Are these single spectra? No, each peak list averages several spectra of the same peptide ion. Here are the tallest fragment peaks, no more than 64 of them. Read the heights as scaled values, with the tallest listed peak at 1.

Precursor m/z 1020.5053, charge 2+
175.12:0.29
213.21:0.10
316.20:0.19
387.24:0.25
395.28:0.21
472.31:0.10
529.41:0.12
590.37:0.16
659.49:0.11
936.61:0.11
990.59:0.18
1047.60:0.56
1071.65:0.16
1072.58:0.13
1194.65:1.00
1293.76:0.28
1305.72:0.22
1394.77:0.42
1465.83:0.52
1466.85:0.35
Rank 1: EFGAAVATVFGTDLAAGSEAR, highly likely, 90%
Modifications: none
Calculated mass: 2038.9960 Da
Explained intensity: 77%
Fragment assignments: 175.12 y1; 590.37 y6; 990.59 y10; 1047.60 y11; 1194.65 y12; 1293.76 y13; 1394.77 y14; 1465.83 y15; 316.20 b3-H2O; 387.24 b4-H2O; 1466.85 y15+i

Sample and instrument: Source organism: Zea mays. Precursor fragmentation: HCD. MS2 resolution: low (0.5 m/z tolerance).